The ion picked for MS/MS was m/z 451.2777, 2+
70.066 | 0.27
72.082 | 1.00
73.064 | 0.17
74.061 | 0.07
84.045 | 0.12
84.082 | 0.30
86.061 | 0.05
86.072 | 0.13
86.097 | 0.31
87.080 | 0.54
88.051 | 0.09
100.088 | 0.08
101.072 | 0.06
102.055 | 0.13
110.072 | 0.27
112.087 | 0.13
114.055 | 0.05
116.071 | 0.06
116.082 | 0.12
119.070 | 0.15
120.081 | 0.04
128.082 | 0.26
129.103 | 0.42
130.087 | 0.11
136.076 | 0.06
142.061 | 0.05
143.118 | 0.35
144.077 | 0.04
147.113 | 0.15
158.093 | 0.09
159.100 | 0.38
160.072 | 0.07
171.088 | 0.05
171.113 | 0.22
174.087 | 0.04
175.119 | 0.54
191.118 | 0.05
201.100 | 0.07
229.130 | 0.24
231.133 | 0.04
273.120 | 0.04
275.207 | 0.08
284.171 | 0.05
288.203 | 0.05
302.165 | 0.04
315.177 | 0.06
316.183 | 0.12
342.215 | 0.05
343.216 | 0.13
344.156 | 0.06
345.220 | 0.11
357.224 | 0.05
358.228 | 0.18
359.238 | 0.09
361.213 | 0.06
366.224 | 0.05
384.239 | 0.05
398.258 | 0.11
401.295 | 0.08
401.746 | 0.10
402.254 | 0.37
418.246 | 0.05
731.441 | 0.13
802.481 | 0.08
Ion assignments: 72.08 [V immonium], 84.05 [Q-NH3 immonium], 84.08 [K-NH3 immonium], 86.10 [L/I immonium], 101.07 [Q immonium], 129.10 [y1-H2O], 130.09 [y1-NH3], 143.12 [a2], 147.11 [y1], 171.11 [b2], 273.12 [internal GSQ], 275.21 [y2], 344.16 [internal AGSQ], 366.22 [y7^2], 401.75 [y8^2], 731.44 [y7], 802.48 [y8]
Proposed sequence: VAGSQALKK [0.95]
PTMs: none | Precursor error: +1.8 ppm | Matched intensity: 38% | Protein's organism: Mycolicibacterium smegmatis | Precursor neutral mass: 900.541 Da

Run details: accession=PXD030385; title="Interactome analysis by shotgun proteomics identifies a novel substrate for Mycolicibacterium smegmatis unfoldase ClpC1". The sample under study is from Mycolicibacterium smegmatis MC2 155. Sample conditions: strain: MC2155; treatment: anti-FLAG co-immunoprecipitation. The digesting enzyme was trypsin. Measurements were performed with Q Exactive as the instrument.